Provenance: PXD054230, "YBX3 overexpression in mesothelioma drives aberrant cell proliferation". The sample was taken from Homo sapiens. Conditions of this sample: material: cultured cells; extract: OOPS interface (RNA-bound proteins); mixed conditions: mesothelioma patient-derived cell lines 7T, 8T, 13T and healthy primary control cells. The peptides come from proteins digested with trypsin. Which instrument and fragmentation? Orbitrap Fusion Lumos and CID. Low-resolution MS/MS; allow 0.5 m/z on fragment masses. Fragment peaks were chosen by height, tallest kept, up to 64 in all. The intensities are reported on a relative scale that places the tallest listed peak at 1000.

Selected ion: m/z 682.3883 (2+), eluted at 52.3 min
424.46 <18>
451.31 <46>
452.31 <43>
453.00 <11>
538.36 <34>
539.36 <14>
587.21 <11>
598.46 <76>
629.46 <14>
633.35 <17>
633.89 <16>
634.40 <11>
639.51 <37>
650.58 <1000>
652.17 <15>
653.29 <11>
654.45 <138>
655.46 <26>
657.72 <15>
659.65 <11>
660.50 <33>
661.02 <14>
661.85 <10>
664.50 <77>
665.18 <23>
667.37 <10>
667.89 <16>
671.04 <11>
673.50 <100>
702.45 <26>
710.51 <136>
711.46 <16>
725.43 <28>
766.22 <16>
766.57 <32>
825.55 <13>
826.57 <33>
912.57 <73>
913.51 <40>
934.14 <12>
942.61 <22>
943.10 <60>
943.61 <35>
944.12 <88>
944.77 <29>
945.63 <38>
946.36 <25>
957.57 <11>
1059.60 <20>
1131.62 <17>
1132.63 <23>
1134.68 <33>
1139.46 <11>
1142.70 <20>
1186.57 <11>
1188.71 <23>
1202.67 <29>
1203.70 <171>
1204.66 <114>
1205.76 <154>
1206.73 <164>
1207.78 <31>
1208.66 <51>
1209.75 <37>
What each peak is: 451.31 y(1) | 538.36 y(2) | 639.51 y(3) | 710.51 y(4) | 912.57 y(6) | 452.31 b(1) | 654.45 b(3) | 725.43 b(4) | 826.57 b(5) | 913.51 b(6) | 673.50 parent-H2O++ | 655.46 b(3) isotope | 711.46 y(4) isotope
Candidates:
  (tmtpro)-FSDATSK(tmtpro) (very strong, 99%)
Chemical formula: C48[13C]14H100N10[15N]4O19
Precursor error: -1.4 ppm
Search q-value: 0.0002
Taxon: Homo sapiens
Residues the ladder does not order: S2-D3